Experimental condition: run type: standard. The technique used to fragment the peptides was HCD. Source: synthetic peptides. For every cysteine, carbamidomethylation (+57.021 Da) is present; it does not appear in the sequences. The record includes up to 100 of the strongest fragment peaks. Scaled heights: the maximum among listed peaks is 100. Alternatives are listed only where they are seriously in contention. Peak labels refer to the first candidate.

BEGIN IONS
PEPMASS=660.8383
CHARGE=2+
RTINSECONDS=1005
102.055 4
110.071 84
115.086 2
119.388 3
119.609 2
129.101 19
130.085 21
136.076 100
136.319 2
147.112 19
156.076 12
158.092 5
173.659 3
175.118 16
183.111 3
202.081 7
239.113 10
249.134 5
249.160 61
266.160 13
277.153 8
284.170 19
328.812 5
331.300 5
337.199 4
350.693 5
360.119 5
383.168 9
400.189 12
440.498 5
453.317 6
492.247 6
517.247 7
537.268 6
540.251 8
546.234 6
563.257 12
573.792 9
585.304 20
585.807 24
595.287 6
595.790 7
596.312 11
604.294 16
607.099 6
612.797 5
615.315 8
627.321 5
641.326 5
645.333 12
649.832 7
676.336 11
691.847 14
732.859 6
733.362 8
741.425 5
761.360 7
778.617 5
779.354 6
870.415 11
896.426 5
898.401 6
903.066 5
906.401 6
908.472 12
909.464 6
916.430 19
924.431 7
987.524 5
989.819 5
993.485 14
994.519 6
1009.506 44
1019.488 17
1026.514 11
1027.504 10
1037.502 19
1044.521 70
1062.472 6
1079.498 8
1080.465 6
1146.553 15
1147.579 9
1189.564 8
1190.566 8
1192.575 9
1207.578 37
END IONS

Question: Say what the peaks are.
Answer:
102.055: imm E
110.071: imm H
129.101: y1-H2O
130.085: y1-NH3
136.076: imm Y
147.112: y1
239.113: TH internal
249.160: a2
266.160: y2-H2O
277.153: b2
284.170: y2
400.189: GGER internal
595.287: y10-H2O 2+
595.790: y10-H2O 2+ isotope
604.294: y10 2+
627.321: y5-H2O
645.333: y5
676.336: b6
1009.506: a9
1019.488: b9-H2O
1026.514: y9-H2O
1037.502: b9
1044.521: y9
1189.564: y10-H2O
1190.566: y10-NH3
1207.578: y10

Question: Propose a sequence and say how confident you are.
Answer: IYGGERPYTHK, probability 99%

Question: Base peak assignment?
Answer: m/z: 136.076 | Ion: imm Y | Description: the immonium ion of tyrosine